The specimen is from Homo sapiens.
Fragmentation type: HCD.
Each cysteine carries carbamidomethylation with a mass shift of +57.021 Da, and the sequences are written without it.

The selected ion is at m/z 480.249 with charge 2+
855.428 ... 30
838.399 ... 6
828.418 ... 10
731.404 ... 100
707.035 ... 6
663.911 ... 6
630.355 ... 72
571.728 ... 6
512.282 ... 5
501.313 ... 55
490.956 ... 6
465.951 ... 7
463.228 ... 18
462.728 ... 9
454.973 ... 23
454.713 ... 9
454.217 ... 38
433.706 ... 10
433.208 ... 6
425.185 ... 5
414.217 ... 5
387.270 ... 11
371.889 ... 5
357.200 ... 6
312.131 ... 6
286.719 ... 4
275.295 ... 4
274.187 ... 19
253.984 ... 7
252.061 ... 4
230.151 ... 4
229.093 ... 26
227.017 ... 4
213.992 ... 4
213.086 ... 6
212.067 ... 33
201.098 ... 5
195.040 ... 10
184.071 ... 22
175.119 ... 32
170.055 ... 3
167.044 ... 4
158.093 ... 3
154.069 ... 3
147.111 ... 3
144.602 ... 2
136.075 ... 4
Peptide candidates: {"NNTENLVR": 0.99}
Modified residues: none | Theoretical neutral mass: 958.4832 Da | Bonds covered: 6 of 7 | Source protein: Phosphoserine aminotransferase (PSAT1, Q9Y617) | Position in protein: 54-61 | Stretches of unproven order: none
Fragment annotation: {"731.404": "y6", "630.355": "y5", "501.313": "y4", "212.067": "b2-NH3", "175.119": "y1", "229.093": "b2", "274.187": "y2", "387.270": "y3", "828.418": "y7-NH3", "357.200": "y6-H2O(2+)", "312.131": "b3-H2O", "414.217": "y7-H2O(2+)", "201.098": "a2", "158.093": "y1-NH3"}